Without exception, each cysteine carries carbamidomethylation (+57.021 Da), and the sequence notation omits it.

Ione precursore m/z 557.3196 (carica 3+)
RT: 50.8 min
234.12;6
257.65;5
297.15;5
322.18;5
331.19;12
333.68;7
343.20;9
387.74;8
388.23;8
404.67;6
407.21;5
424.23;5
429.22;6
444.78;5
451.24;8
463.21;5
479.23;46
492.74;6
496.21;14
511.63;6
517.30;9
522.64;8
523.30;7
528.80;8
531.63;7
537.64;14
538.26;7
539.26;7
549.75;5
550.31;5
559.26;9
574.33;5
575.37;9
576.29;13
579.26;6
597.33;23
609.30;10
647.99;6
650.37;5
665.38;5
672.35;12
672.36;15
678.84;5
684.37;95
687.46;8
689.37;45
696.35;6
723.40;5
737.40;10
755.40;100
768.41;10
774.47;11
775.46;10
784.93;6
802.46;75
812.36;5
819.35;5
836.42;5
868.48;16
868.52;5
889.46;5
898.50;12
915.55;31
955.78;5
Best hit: NNLHPIILASEAHLK
Estimated confidence: very strong, 99%
Close rivals: -
Error: +3.5 ppm
Matched intensity: 60%
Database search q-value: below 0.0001
Protein's organism: Flavobacterium johnsoniae
Stretches of unproven order: N1-H4, E11-K15
Ion assignments:
y_6-H2O++ 333.68
a_4 451.24
b_4 479.23
b_10-NH3++ 528.80
b_5-NH3 559.26
b_5 576.29
y_5 597.33
b_6-NH3 672.35
y_6 684.37
b_6 689.37
y_7-H2O 737.40
y_7 755.40
b_7 802.46
y_8 868.48
b_8-NH3 898.50
b_8 915.55

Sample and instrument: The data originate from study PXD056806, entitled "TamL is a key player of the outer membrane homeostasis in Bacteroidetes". The origin of the sample is Flavobacterium johnsoniae. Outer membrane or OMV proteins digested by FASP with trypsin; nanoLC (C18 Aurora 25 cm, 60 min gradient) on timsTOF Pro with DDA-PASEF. Sample details: medium: CYE medium. For digestion, trypsin was used. Source instrument: timsTOF Pro.